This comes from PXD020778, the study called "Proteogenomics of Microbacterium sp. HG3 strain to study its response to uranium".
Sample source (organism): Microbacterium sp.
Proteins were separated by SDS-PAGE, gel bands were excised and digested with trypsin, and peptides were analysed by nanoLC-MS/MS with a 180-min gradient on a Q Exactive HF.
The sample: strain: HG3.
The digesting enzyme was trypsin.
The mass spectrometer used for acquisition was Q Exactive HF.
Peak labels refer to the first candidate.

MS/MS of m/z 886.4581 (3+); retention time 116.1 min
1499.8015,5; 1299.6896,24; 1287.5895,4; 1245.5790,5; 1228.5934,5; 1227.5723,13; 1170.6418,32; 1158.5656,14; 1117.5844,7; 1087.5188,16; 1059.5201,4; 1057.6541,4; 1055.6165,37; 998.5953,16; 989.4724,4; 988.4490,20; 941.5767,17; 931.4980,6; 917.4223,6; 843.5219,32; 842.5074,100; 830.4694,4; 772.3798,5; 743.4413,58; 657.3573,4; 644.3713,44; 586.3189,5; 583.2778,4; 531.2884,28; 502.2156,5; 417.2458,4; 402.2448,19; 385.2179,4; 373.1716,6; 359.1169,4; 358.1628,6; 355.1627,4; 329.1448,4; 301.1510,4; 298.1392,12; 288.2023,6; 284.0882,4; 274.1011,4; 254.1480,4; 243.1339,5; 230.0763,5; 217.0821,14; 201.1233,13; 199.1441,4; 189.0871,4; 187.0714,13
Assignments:
288.2023,y_2
402.2448,y_3
531.2884,y_4
644.3713,y_5
743.4413,y_6
842.5074,y_7
941.5767,y_8
998.5953,y_9
1055.6165,y_10
1170.6418,y_11
1299.6896,y_12
1499.8015,y_14
217.0821,b_2
373.1716,b_4
502.2156,b_5
917.4223,b_9
988.4490,b_10
1087.5188,b_11
1158.5656,b_12
1245.5790,b_13
385.2179,y_3-NH3
298.1392,b_3-H2O
355.1627,b_4-H2O
1227.5723,b_13-H2O
189.0871,a_2
187.0714,int. GE
199.1441,int. VV
201.1233,int. TV
230.0763,int. DGG
243.1339,int. LE
274.1011,int. GES
329.1448,int. DGGV
358.1628,int. LED
359.1169,int. EDGG
ID: DTVGESAKEAVASLEDGGVVVIENLR, 0.99
Monoisotopic mass: 2656.3556 Da; Precursor neutral mass: 2656.352 Da